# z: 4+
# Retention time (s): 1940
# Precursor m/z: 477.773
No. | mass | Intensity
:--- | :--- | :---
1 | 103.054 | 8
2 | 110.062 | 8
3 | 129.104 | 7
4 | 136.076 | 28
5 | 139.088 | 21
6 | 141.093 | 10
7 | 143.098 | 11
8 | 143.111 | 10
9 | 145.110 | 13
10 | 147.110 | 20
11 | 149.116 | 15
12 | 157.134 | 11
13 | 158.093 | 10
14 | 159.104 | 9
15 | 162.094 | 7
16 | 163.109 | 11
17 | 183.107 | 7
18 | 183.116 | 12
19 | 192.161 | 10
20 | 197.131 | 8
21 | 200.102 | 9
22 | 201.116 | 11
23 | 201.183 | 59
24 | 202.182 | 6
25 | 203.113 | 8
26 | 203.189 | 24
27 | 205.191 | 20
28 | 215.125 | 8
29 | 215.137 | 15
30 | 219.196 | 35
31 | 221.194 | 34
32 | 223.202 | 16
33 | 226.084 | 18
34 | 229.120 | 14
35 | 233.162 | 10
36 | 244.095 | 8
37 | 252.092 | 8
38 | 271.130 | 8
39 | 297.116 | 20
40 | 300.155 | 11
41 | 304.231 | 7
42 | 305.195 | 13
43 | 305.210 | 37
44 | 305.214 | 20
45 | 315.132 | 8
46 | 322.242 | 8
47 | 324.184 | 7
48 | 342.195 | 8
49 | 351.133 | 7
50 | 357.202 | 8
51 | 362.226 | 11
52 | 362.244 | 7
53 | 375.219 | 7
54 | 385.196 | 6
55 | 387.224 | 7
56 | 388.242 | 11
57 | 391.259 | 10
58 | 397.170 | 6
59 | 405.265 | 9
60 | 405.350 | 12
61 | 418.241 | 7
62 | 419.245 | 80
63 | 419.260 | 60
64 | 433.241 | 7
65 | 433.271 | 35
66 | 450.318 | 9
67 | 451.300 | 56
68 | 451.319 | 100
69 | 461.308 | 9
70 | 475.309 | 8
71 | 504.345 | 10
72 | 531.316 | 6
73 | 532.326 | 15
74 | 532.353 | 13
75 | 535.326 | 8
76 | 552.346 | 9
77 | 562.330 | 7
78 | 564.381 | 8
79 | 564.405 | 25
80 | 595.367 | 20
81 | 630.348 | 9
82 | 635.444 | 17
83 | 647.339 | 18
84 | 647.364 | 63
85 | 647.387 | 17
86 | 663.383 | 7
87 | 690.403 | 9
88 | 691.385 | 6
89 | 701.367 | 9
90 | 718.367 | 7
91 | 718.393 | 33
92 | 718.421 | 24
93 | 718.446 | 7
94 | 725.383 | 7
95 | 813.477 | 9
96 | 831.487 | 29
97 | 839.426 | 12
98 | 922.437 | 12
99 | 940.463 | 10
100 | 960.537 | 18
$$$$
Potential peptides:
1. [iTRAQ8plex]-NLDALENAQAIK[iTRAQ8plex] - strong
Modified residues: an iTRAQ 8-plex tag on the N-terminus and an iTRAQ 8-plex tag on K12; Formula: C69[13C]14H142N22[15N]2O26; Monoisotopic mass: 1907.0937 Da; Intensity explained: 27%; Cleavages seen: 8 of 11; Protein's organism: Felis catus; Observed mass: 1907.063 Da
Fragment matches: internal-LDA at 300.155; cleaved tag at 305.214; internal-ENA at 315.132; a1 at 391.259; b1 at 419.260; y1 at 451.319; a2 at 504.345; y2 at 564.405; b3-NH3 at 630.348; y3 at 635.444; b3 at 647.364; b4-NH3 at 701.367; b4 at 718.393; b5-H2O at 813.477; b5 at 831.487; b6 at 960.537

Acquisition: The sample material stems from Felis catus. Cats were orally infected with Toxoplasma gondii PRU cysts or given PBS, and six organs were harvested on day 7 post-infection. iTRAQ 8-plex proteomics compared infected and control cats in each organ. The sample: time: 7 days post-infection. Proteolysis: trypsin. The data come from TripleTOF 5600.